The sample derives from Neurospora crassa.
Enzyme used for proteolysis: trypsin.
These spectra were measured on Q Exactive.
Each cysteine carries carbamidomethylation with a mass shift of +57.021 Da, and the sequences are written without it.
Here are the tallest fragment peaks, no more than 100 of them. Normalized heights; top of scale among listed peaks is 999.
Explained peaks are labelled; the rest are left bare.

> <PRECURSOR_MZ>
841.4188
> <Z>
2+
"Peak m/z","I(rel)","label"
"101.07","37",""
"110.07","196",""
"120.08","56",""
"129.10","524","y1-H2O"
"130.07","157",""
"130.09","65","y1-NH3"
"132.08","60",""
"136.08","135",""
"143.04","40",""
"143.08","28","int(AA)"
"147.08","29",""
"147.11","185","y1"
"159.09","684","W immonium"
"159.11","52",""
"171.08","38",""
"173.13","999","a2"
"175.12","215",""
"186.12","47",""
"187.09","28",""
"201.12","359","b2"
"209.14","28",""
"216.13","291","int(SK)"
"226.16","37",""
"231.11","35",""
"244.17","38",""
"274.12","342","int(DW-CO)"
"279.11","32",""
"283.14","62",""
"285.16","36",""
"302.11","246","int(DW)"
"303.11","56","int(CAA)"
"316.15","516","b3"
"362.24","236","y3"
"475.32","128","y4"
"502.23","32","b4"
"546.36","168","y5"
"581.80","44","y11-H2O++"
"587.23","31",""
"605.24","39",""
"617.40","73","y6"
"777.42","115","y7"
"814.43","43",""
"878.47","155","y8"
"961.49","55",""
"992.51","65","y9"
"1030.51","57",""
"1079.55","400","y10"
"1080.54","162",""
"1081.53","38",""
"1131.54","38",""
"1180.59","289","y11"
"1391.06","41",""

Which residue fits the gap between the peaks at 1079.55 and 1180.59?
Delta = 101.04; match: threonine (T) (residue mass 101.05).

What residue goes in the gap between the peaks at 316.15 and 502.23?
Difference 186.08, in line with tryptophan (W) (residue mass 186.08).

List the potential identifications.
SIDWTSNTCAAISKK
ID confidence: 0.99

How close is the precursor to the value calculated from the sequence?
With a calculated m/z of 841.4143, the error comes to +5.3 ppm.

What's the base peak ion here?
The peak at m/z 173.13 belongs to a2, i.e. the first 2 residues (SI), charge 1+, minus CO.

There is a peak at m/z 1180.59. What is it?
The ion y11 gives the peak at m/z 1180.59; it corresponds to the last 11 residues (TSNTCAAISKK), charge 1+.